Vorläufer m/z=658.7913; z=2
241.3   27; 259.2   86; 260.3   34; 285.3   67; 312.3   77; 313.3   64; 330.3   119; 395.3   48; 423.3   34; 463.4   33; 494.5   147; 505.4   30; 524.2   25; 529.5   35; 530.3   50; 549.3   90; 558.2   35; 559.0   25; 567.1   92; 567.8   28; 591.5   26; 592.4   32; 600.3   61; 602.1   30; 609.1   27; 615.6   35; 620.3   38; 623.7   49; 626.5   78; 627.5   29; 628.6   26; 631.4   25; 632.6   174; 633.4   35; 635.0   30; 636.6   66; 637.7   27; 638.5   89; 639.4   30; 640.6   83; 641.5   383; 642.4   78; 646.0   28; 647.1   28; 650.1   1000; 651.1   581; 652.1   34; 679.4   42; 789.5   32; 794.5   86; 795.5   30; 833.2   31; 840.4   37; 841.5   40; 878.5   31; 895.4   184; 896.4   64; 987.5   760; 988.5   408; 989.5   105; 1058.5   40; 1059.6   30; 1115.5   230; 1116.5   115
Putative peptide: SNGAPTYYDSNK
Probability correct: 0.99
Mods: none; Molecular formula: C56H81N15O22; Explained intensity: 51%; Bond coverage: 6 of 11; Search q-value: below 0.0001; Residues whose order the peaks leave open: S1-N2, P5-T6, D9-K12
Peak identities:
  463.4 y4
  626.5 y5
  789.5 y6
  395.3 y6^2
  987.5 y8
  494.5 y8^2
  1058.5 y9
  1115.5 y10
  259.2 b3
  330.3 b4
  549.3 y10-H2O^2
  241.3 b3-H2O
  312.3 b4-H2O
  650.1 p-H2O^2
  627.5 y5 isotope
  988.5 y8 isotope
  1059.6 y9 isotope
  1116.5 y10 isotope

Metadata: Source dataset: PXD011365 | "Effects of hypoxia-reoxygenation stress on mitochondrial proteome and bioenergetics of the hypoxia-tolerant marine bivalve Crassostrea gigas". In terms of species, the sample is from Magallana gigas. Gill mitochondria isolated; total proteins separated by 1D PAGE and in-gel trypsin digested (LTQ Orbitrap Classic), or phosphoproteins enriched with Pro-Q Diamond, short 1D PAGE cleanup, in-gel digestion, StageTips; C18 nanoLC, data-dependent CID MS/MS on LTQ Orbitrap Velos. The sample: material: gill mitochondria; extract: phosphoprotein-enriched mitochondrial proteins. The proteins underwent trypsin digestion. Fragments were measured at unit resolution, so match them within 0.5 m/z.